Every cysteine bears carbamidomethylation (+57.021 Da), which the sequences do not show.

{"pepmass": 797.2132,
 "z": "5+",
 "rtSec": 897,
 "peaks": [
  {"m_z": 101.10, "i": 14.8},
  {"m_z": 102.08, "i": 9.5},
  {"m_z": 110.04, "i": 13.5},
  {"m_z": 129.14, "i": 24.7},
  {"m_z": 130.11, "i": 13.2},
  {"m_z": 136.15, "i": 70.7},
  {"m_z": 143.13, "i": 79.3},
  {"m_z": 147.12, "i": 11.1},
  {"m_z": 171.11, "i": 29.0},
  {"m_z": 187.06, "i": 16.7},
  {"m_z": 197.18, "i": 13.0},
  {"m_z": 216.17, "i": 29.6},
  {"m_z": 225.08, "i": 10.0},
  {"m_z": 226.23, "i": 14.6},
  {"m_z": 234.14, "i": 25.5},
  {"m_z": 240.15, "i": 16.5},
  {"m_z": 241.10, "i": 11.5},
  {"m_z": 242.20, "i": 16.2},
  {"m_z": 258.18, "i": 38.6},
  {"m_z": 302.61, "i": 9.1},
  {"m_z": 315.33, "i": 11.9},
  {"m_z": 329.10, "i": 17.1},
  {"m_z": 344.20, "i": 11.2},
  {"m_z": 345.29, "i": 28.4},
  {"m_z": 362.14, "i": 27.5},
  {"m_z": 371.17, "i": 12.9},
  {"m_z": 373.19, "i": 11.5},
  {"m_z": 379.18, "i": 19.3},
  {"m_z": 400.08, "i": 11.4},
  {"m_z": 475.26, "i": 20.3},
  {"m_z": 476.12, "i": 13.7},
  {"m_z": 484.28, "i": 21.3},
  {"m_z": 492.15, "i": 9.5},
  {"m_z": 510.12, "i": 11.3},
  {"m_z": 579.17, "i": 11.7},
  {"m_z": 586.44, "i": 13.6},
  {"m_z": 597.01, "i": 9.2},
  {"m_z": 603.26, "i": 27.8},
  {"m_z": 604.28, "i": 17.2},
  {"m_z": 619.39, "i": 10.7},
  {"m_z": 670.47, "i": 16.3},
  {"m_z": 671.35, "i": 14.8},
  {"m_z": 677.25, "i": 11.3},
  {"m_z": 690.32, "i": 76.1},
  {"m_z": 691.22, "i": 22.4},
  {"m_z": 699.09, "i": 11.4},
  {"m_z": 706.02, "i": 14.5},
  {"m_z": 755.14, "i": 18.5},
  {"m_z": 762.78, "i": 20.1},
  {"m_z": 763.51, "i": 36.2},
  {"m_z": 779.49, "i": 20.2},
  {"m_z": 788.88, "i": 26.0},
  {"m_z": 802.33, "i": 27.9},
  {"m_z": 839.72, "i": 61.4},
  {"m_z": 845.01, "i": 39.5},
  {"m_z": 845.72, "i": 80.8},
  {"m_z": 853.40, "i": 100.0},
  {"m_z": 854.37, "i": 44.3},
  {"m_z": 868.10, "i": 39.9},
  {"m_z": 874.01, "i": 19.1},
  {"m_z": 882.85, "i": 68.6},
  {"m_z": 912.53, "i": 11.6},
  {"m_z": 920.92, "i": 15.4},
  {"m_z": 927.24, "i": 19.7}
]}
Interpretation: GITGVEDKESWHGKPLPKNMAEQIIQEIYSQIQSK
Match probability: 0.99
Not ruled out: none found
Mods: none | Molecular formula: C176H281N47O56S | Mass error: -0.2 ppm | Explained intensity: 47% | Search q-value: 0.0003 | Stretches of unproven order: G1-I2, T3-G4, V5-H12, K14-L16, P17-Q23, I25-I28
What each peak is: immonium H 110.04; immonium Y 136.15; a2 143.13; y1 147.12; b2 171.11; y2 234.14; b4 329.10; y3-H2O 344.20; y3 362.14; y4 475.26; y5 603.26; b12 2+ 670.47; y6 690.32; y6 13C 691.22; b13 2+ 699.09; b23 3+ 845.01; y7 853.40; y7 13C 854.37; b16 2+ 868.10; b24 3+ 882.85

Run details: Digest: trypsin. The instrument used was Orbitrap Fusion Lumos. Fragment masses are of low resolution, good to about 0.5 m/z.